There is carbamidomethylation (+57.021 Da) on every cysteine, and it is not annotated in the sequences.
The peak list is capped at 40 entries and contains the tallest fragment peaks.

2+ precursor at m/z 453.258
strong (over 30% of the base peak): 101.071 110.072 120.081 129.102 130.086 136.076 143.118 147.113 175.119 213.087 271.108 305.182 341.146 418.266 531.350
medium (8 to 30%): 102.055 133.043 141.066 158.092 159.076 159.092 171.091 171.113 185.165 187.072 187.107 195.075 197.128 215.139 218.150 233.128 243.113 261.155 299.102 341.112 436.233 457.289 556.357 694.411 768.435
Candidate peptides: {"NPYLLSAK": "99%"}
Mods: none
Calculated mass: 904.5018 Da
Explained intensity: 35%
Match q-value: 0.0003
Measured neutral mass: 904.501 Da
Residues whose order the peaks leave open: N1-P2
Fragment ions: 129.102 = y1-H2O | 136.076 = imm(Y) | 147.113 = y1 | 305.182 = y3 | 531.350 = y5 | 418.266 = y4 | 130.086 = y1-NH3 | 218.150 = y2 | 195.075 = b2-NH3 | 694.411 = y6

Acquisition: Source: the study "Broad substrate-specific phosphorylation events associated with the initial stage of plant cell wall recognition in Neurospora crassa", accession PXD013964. Sample from Neurospora crassa. Sample details: strain: FGSC 2489; genotype: wild type; medium: Vogel's salts, pre-grown on 2% sucrose; treatment: glucomannodextrins; dose: 2 mM; time: 2 minute. The digest was prepared with trypsin. Tandem mass spectra were obtained on Q Exactive.